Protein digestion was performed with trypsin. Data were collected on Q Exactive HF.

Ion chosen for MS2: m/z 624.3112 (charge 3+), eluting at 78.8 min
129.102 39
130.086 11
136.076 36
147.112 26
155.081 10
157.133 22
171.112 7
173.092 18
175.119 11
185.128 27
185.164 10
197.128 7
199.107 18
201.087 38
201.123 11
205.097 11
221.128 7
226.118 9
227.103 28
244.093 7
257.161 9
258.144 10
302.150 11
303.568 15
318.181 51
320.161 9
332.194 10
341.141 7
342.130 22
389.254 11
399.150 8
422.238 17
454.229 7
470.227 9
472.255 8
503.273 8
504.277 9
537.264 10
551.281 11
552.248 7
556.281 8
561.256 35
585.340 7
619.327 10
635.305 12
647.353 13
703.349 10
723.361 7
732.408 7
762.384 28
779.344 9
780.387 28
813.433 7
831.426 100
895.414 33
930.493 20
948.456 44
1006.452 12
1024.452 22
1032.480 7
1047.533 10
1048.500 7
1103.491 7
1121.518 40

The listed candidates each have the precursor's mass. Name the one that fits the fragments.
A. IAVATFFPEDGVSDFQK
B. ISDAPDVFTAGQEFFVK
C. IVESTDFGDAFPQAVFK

The answer is IAVATFFPEDGVSDFQK, option A. b and y ions matched to peaks: 10 for A, 3 for B and 2 for C.

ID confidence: 99%
Assignments:
y1 147.112
y3 422.238
y4 537.264
y6 723.361
y7 780.387
y8 895.414
y9 1024.452
y10 1121.518
y10^2 561.256
b2 185.128
y1-H2O 129.102
y1-NH3 130.086
y2-H2O 257.161
y2-NH3 258.144
y7-H2O 762.384
y9-H2O 1006.452
y10-H2O 1103.491
y10-H2O^2 552.248
b6-H2O 585.340
b7-H2O 732.408
a2 157.133
int. ATF-H2O 302.150
int. ATF 320.161
int. PED 342.130
int. PEDG 399.150